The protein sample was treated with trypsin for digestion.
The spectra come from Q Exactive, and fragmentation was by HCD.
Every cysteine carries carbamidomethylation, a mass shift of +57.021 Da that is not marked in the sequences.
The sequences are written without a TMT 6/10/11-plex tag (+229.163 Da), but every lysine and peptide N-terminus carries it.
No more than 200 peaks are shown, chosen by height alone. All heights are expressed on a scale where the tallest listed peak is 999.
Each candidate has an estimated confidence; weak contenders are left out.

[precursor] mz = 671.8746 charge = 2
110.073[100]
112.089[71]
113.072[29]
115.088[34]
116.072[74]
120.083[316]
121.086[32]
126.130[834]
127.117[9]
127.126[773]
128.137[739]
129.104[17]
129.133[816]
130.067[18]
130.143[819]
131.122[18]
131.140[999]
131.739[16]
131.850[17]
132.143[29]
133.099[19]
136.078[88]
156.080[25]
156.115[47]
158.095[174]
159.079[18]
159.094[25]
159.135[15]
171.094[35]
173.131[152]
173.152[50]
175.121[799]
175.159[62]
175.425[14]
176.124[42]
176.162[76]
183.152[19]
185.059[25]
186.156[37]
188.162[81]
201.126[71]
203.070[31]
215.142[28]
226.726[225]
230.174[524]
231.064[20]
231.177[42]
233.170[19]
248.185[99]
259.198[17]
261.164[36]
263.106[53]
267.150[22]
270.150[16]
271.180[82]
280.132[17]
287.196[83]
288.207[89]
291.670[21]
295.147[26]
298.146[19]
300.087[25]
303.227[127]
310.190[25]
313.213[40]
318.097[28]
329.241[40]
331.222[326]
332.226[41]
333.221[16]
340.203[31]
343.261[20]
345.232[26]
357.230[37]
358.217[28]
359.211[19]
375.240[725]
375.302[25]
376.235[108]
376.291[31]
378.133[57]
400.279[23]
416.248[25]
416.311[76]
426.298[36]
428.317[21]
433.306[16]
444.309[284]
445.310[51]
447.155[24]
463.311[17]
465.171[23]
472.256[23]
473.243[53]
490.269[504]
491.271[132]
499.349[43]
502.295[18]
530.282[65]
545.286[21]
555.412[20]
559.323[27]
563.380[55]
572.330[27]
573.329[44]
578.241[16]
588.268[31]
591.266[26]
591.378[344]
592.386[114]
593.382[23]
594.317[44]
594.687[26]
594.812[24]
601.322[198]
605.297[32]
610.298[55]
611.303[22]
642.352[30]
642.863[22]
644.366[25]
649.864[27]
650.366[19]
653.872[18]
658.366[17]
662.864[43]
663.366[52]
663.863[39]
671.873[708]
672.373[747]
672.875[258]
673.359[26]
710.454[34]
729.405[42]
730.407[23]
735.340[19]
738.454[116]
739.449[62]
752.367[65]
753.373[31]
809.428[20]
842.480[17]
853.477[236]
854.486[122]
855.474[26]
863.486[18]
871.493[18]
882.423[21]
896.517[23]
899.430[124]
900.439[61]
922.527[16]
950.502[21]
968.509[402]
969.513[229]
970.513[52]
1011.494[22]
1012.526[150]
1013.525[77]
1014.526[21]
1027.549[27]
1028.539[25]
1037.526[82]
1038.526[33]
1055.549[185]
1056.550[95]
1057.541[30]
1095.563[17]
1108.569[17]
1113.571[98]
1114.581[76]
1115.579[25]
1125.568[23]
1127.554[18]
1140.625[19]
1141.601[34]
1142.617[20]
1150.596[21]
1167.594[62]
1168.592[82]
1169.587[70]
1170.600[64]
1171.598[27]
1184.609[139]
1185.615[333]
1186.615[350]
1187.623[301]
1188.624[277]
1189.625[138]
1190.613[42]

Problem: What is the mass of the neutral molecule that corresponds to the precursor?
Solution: 1341.735 Da. Working: subtract the proton mass 1.00728 from the m/z, then multiply by 2.

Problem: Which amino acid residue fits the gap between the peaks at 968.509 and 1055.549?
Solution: gap=87.040; residue=serine (S); residue mass=87.032

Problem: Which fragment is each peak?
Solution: 175.121 y1 +R, 288.207 y2 +I, 375.240 y3 +S, 490.269 y4 +D, 605.297 y5 +D, 752.367 y6 +F, 899.430 y7 +F, 1012.526 y8 +L, 331.222 b1 +T, 444.309 b2 +L, 591.378 b3 +F, 738.454 b4 +F, 853.477 b5 +D, 968.509 b6 +D, 1055.549 b7 +S, 158.095 y1-NH3, 271.180 y2-NH3, 357.230 y3-H2O, 358.217 y3-NH3, 472.256 y4-H2O, 473.243 y4-NH3, 588.268 y5-NH3, 735.340 y6-NH3, 426.298 b2-H2O, 950.502 b6-H2O, 1037.526 b7-H2O, 303.227 a1, 416.311 a2, 563.380 a3, 710.454 a4, 1027.549 a7, 662.864 p-H2O 2+, 663.366 p-NH3 2+, 671.873 p 2+, 173.131 int. SI-CO, 185.059 int. DS-H2O, 201.126 int. SI, 203.070 int. DS, 231.064 int. DD, 233.170 int. LF-CO, 261.164 int. LF, 263.106 int. FD, 267.150 int. FF-CO, 295.147 int. FF, 300.087 int. DDS-H2O, 318.097 int. DDS, 378.133 int. FDD, 465.171 int. FDDS, 112.089 imm R-NH3, 120.083 imm F, 230.174 cleaved tag, 126.130 reporter ion, 127.126 reporter ion, 128.137 reporter ion, 129.133 reporter ion, 130.143 reporter ion, 131.140 reporter ion, 121.086 imm F isotope, 132.143 reporter ion isotope, 176.124 y1 isotope, 231.177 cleaved tag isotope, 332.226 b1 isotope, 445.310 b2 isotope, 491.271 y4 isotope, 592.386 b3 isotope, 593.382 b3 2nd isotope, 663.863 p-NH3 2+ isotope, 672.373 p 2+ isotope, 672.875 p 2+ 2nd isotope, 739.449 b4 isotope, 753.373 y6 isotope, 854.486 b5 isotope, 900.439 y7 isotope, 969.513 b6 isotope, 970.513 b6 2nd isotope, 1013.525 y8 isotope, 1014.526 y8 2nd isotope, 1028.539 a7 isotope, 1038.526 b7-H2O isotope, 1056.550 b7 isotope, 1057.541 b7 2nd isotope

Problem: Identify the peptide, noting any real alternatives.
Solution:
* TLFFDDSIR [90%]
* TIFFDDSIR [10%]

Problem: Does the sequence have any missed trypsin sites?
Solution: No, none.

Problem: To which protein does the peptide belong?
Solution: Putative ripening-related protein-like (Q8L8N4), residues 210 to 218; it is shared, with other genes numbering 7.

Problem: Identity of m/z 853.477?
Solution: The identity of the m/z 853.477 peak is b5: the first 5 residues (TLFFD), charge 1+.